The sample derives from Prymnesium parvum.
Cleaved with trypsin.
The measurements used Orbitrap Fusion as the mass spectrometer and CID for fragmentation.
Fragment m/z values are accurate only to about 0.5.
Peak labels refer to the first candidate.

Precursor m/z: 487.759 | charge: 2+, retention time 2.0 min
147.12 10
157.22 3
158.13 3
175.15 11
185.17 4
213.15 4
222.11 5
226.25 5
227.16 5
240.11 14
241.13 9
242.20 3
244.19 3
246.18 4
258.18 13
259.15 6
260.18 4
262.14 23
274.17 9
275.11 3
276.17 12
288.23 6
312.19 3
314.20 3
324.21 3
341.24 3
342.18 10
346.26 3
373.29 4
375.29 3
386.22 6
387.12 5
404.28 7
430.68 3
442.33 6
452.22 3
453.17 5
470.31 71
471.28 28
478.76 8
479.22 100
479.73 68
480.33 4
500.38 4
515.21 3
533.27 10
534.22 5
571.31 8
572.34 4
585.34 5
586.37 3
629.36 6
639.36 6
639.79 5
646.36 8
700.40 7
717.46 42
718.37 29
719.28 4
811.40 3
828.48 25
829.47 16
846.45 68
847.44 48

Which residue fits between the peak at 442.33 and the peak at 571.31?
The spacing of 128.98 matches glutamate (E), whose residue mass is 129.04.

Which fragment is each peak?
{"147.12": "y1 +K", "276.17": "y2 +E", "404.28": "y3 +Q", "533.27": "y4 +E", "646.36": "y5 +L", "717.46": "y6 +A", "846.45": "y7 +E", "258.18": "b2 +KE", "442.33": "b4 +AL", "571.31": "b5 +E", "828.48": "b7 +QE", "386.22": "y3-H2O", "515.21": "y4-H2O", "629.36": "y5-NH3", "700.40": "y6-NH3", "240.11": "b2-H2O", "312.19": "b3-NH3", "811.40": "b7-NH3", "479.22": "precursor-H2O 2+", "479.73": "precursor-NH3 2+", "572.34": "b5 isotope", "829.47": "b7 isotope", "847.44": "y7 isotope"}

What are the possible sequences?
{"KEALEQEK": 0.99}

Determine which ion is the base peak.
m/z 479.22 is identified as precursor-H2O 2+, representing the whole peptide after loss of water.

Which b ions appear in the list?
b2, b4, b5 and b7.

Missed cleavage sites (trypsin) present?
Total missed: 1 (after K1).

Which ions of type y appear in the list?
y1, y2, y3, y4, y5, y6 and y7.